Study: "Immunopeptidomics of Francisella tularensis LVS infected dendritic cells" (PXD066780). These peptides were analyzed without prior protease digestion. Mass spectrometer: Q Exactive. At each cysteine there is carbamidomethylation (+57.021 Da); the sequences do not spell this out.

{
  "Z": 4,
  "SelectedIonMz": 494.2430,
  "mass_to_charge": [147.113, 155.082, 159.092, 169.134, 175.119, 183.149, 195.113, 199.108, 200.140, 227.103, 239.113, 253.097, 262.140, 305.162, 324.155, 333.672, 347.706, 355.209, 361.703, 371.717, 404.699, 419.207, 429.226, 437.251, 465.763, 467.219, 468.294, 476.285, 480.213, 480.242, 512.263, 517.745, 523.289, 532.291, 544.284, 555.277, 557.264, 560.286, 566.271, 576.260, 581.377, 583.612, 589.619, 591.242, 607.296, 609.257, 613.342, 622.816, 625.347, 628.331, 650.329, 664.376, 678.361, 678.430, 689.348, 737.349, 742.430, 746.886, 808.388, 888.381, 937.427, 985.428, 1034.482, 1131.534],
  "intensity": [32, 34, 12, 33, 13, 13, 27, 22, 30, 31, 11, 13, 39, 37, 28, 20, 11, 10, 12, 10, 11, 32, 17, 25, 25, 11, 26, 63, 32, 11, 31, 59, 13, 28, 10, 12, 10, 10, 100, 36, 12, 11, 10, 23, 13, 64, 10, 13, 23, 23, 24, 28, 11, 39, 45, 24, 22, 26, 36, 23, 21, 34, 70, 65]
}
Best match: GPGGKWM(+15.99)IPPEAKESMDK (confidence 0.99)
Modifications: oxidation on M7
Molecular formula: C86H136N22O27S2
Theoretical neutral mass: 1972.9387 Da
Share of listed intensity explained: 44%
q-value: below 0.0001
Protein: Isocitrate dehydrogenase [NAD] subunit alpha, mitochondrial (Idh3a, Q9D6R2)
Taxon: Mus musculus
Residues whose order the peaks leave open: G1-P2, G3-M7, S15-M16
Fragment assignments: 147.113 y1 | 155.082 b2 | 159.092 imm. W | 262.140 y2 | 324.155 internal PPE | 404.699 y7^2 | 429.226 internal GGKW | 480.213 y4 | 517.745 y9^2 | 523.289 internal PPEAK | 555.277 internal PEAKE | 557.264 y10-H2O^2 | 566.271 y10^2 | 591.242 y5-H2O | 607.296 y16^3 | 609.257 y5 | 622.816 y11^2 | 737.349 y6 | 808.388 y7 | 937.427 y8 | 1034.482 y9 | 1131.534 y10